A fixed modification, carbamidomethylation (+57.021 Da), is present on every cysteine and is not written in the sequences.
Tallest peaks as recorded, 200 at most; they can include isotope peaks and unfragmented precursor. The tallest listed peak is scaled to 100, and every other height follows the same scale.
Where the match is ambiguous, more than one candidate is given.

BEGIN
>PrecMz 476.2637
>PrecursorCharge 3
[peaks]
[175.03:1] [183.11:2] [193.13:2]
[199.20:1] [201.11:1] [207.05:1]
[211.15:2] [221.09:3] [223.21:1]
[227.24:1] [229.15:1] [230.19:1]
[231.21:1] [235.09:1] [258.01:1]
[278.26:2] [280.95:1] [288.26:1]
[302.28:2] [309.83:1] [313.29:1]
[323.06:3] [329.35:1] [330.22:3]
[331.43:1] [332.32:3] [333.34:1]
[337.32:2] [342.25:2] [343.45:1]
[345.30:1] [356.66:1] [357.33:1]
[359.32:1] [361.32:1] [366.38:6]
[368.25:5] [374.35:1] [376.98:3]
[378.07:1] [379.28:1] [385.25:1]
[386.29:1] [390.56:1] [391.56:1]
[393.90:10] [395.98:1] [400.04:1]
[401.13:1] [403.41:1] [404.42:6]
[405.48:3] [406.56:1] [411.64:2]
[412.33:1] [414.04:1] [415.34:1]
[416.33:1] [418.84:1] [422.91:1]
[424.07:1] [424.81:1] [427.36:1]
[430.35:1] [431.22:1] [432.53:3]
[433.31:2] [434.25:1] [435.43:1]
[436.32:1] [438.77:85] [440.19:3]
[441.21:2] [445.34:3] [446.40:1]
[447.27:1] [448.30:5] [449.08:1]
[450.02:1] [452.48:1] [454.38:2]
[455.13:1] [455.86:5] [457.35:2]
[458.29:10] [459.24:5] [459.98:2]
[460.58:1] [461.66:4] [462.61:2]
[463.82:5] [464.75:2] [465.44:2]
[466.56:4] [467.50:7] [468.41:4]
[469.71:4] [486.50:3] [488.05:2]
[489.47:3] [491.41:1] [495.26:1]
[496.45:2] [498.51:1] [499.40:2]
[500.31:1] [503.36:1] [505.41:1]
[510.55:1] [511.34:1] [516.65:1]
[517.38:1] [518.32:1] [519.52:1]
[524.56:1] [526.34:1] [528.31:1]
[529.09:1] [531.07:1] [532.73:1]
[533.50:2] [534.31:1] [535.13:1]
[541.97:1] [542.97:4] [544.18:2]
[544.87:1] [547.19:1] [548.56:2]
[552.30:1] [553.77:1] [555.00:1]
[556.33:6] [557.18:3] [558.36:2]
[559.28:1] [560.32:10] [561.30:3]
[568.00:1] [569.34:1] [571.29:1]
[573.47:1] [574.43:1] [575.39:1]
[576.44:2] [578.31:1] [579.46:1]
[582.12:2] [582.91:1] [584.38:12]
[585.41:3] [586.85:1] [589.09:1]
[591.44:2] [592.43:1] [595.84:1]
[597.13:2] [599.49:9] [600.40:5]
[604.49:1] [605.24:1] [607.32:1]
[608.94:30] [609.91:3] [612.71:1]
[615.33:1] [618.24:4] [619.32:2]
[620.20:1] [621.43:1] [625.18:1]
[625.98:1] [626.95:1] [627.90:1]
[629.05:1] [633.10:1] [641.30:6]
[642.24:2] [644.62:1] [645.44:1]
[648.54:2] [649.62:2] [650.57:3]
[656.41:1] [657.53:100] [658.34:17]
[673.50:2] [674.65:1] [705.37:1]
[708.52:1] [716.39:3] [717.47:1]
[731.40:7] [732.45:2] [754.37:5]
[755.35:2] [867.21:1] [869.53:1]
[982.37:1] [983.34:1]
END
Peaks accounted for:
mz,ion
332.32,y3 +GKK
445.34,y4 +L
560.32,y5 +D
673.50,y6 +L
337.32,y6²⁺
393.90,y7²⁺ +L
608.94,y11²⁺
657.53,y12²⁺ +P
438.77,y12³⁺
211.15,b2 +LP
641.30,b6
754.37,b7 +L
193.13,b2-H2O
561.30,y5 isotope
642.24,b6 isotope
674.65,y6 isotope
755.35,b7 isotope
Possible sequences:
* LPEDADLLDLGKK (0.99)
Modifications: none | Chemical formula: C63H107N15O22 | Calculated monoisotopic mass: 1425.7715 Da | Error: -1.6 ppm | Intensity explained: 44% | Bond coverage: 7 of 12

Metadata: Species of origin: Magallana gigas. Protease: trypsin. MS2 resolution: low (0.5 m/z tolerance).